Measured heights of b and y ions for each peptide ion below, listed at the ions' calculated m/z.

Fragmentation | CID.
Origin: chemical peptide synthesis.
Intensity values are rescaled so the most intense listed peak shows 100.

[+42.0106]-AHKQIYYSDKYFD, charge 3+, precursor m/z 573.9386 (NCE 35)
251.114; 10 "b2+" / 281.113; 7 "y2+" / 310.679; 10 "b5++" / 344.153; 2 "y5++" / 379.209; 8 "b3+" /
387.669; 6 "y6++" / 392.211; 45 "b6++" / 444.177; 1 "y3+" / 469.201; 22 "y7++" / 473.743; 41 "b7++" /
517.259; 19 "b8++" / 550.732; 13 "y8++" / 620.352; 25 "b5+" / 638.820; 10 "b10++" / 671.304; 3 "y10++" /
687.298; 24 "y5+" / 720.351; 45 "b11++" / 735.351; 21 "y11++" / 774.330; 100 "y6+" / 783.415; 25 "b6+" /
793.886; 83 "b12++" / 803.880; 8 "y12++" / 937.394; 65 "y7+" / 946.478; 8 "b7+" / 1100.457; 9 "y8+"

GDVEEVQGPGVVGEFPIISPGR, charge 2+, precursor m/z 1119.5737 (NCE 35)
329.193; 8 "y3+" / 401.167; 1 "b4+" / 416.225; 45 "y4+" / 529.309; 18 "y5+" / 530.209; 9 "b5+" /
629.278; 17 "b6+" / 642.393; 3 "y6+" / 712.898; 2 "y14++" / 739.446; 80 "y7+" / 741.409; 3 "y15++" /
757.336; 15 "b7+" / 805.438; 9 "y16++" / 814.358; 19 "b8+" / 886.515; 42 "y8+" / 919.494; 5 "y18++" /
968.432; 3 "b10+" / 984.015; 3 "y19++" / 1015.557; 8 "y9+" / 1033.549; 3 "y20++" / 1067.500; 35 "b11+" /
1072.579; 100 "y10+" / 1166.569; 39 "b12+" / 1171.647; 71 "y11+" / 1223.590; 4 "b13+" / 1270.715; 6 "y12+" /
1327.737; 4 "y13+" / 1352.633; 21 "b14+" / 1424.790; 64 "y14+" / 1481.811; 100 "y15+" / 1499.701; 41 "b15+" /
1596.754; 1 "b16+" / 1609.870; 24 "y16+" / 1708.938; 4 "y17+" / 1709.838; 18 "b17+" / 1822.922; 51 "b18+" /
1909.954; 24 "b19+"

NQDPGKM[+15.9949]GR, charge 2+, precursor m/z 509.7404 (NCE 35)
175.119; 1 "y1+" / 232.140; 2 "y2+" / 243.109; 20 "b2+" / 282.650; 1 "y5++" / 331.176; 21 "y6++" /
358.136; 42 "b3+" / 379.176; 6 "y3+" / 388.690; 6 "y7++" / 452.719; 6 "y8++" / 564.292; 2 "y5+" /
661.345; 100 "y6+" / 776.372; 21 "y7+"

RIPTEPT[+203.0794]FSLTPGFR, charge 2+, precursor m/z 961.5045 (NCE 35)
379.209; 1 "y3+" / 468.293; 4 "b4+" / 476.262; 15 "y4+" / 499.761; 1 "b7++" / 597.336; 54 "b5+" /
690.393; 2 "y6+" / 694.388; 2 "b6+" / 723.877; 2 "b11++" / 727.862; 2 "y11++" / 777.425; 4 "y7+" /
800.914; 2 "b13++" / 826.912; 9 "y13++" / 874.449; 3 "b14++" / 883.454; 5 "y14++" / 924.494; 2 "y8+" /
998.515; 2 "b7+" / 1145.584; 8 "b8+" / 1228.621; 2 "y9+" / 1232.616; 2 "b9+" / 1325.674; 100 "y10+" /
1446.747; 12 "b11+" / 1454.716; 4 "y11+" / 1543.800; 4 "b12+" / 1555.764; 2 "y12+" / 1652.817; 41 "y13+" /
1747.890; 13 "b14+" / 1765.901; 15 "y14+"

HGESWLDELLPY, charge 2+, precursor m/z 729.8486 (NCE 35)
279.134; 43 "y2+" / 392.218; 4 "y3+" / 534.243; 2 "b9++" / 590.785; 4 "b10++" / 639.312; 8 "b11++" /
710.326; 2 "b6+" / 954.395; 1 "b8+" / 1067.479; 7 "b9+" / 1180.563; 100 "b10+"

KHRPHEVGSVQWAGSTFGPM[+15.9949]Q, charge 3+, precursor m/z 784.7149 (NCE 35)
294.112; 4 "y2+" / 328.691; 2 "b5++" / 391.165; 15 "y3+" / 393.212; 3 "b6++" / 422.262; 3 "b3+" /
442.746; 4 "b7++" / 448.186; 13 "y4+" / 471.257; 3 "b8++" / 514.773; 3 "b9++" / 564.307; 10 "b10++" /
595.254; 9 "y5+" / 628.336; 24 "b11++" / 656.374; 6 "b5+" / 696.302; 7 "y6+" / 721.376; 26 "b12++" /
756.895; 26 "b13++" / 828.921; 6 "b15++" / 840.356; 7 "y8+" / 879.445; 19 "b16++" / 884.485; 2 "b7+" /
911.393; 8 "y9+" / 917.415; 3 "y17++" / 941.506; 1 "b8+" / 952.979; 81 "b17++" / 965.941; 4 "y18++" /
981.490; 100 "b18++" / 1030.016; 12 "b19++" / 1043.992; 4 "y19++" / 1097.472; 9 "y10+" / 1103.534; 92 "b20++" /
1112.521; 8 "y20++" / 1127.607; 1 "b10+" / 1225.531; 3 "y11+" / 1468.653; 2 "y14+"

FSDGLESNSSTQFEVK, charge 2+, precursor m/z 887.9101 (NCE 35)
350.135; 3 "b3+" / 375.224; 7 "y3+" / 407.156; 2 "b4+" / 520.240; 10 "b5+" / 522.292; 27 "y4+" /
649.283; 15 "b6+" / 650.351; 12 "y5+" / 713.346; 3 "y13++" / 736.315; 6 "b7+" / 751.398; 20 "y6+" /
770.860; 9 "y14++" / 838.430; 32 "y7+" / 850.358; 10 "b8+" / 925.463; 41 "y8+" / 937.390; 7 "b9+" /
1024.422; 4 "b10+" / 1039.505; 33 "y9+" / 1125.469; 5 "b11+" / 1126.537; 100 "y10+" / 1253.528; 12 "b12+" /
1255.580; 87 "y11+" / 1368.664; 6 "y12+" / 1400.596; 9 "b13+" / 1425.686; 7 "y13+" / 1529.639; 13 "b14+" /
1540.713; 2 "y14+" / 1628.708; 13 "b15+"

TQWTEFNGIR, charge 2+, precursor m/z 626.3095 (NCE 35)
230.114; 33 "b2+" / 288.203; 5 "y2+" / 345.224; 6 "y3+" / 416.193; 14 "b3+" / 459.267; 8 "y4+" /
511.756; 7 "y8++" / 517.241; 6 "b4+" / 575.786; 4 "y9++" / 606.336; 17 "y5+" / 646.283; 6 "b5+" /
735.378; 13 "y6+" / 793.352; 4 "b6+" / 836.426; 37 "y7+" / 907.394; 3 "b7+" / 964.416; 2 "b8+" /
1022.505; 100 "y8+" / 1077.500; 5 "b9+"

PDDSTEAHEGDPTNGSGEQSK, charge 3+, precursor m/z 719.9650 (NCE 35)
213.087; 3 "b2+" / 234.145; 1 "y2+" / 328.114; 10 "b3+" / 362.203; 3 "y3+" / 415.146; 5 "b4+" /
427.170; 9 "b8++" / 491.691; 15 "b9++" / 502.736; 44 "y10++" / 516.194; 2 "b5+" / 520.202; 3 "b10++" /
548.267; 8 "y5+" / 560.249; 7 "y11++" / 577.715; 100 "b11++" / 588.760; 2 "y12++" / 626.242; 4 "b12++" /
635.299; 11 "y6+" / 645.236; 7 "b6+" / 653.281; 6 "y13++" / 676.766; 8 "b13++" / 692.321; 35 "y7+" /
733.787; 4 "b14++" / 757.329; 20 "y15++" / 762.298; 2 "b15++" / 805.814; 2 "b16++" / 806.364; 20 "y8+" /
821.851; 4 "y16++" / 853.332; 9 "b8+" / 872.374; 15 "y17++" / 898.846; 3 "b18++" / 907.412; 11 "y9+" /
915.890; 18 "y18++" / 962.875; 3 "b19++" / 973.404; 37 "y19++" / 982.375; 3 "b9+" / 1004.464; 55 "y10+" /
1006.391; 15 "b20++" / 1030.917; 24 "y20++" / 1039.396; 4 "b10+" / 1119.491; 3 "y11+" / 1154.423; 37 "b11+" /
1176.513; 6 "y12+" / 1305.555; 4 "y13+" / 1352.524; 2 "b13+"

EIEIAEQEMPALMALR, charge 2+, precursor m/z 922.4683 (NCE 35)
288.203; 2 "y2+" / 359.240; 9 "y3+" / 372.177; 4 "b3+" / 485.261; 4 "b4+" / 490.281; 17 "y4+" /
556.298; 6 "b5+" / 603.365; 6 "y5+" / 674.402; 4 "y6+" / 680.342; 1 "y12++" / 685.340; 9 "b6+" /
736.884; 6 "y13++" / 771.455; 100 "y7+" / 801.405; 4 "y14++" / 813.399; 13 "b7+" / 857.947; 1 "y15++" /
902.495; 44 "y8+" / 942.441; 16 "b8+" / 1031.538; 33 "y9+" / 1073.482; 44 "b9+" / 1159.596; 28 "y10+" /
1170.535; 2 "b10+" / 1241.572; 3 "b11+" / 1288.639; 24 "y11+" / 1354.656; 12 "b12+" / 1359.676; 23 "y12+" /
1472.760; 5 "y13+" / 1485.696; 10 "b13+" / 1556.734; 4 "b14+" / 1669.818; 5 "b15+"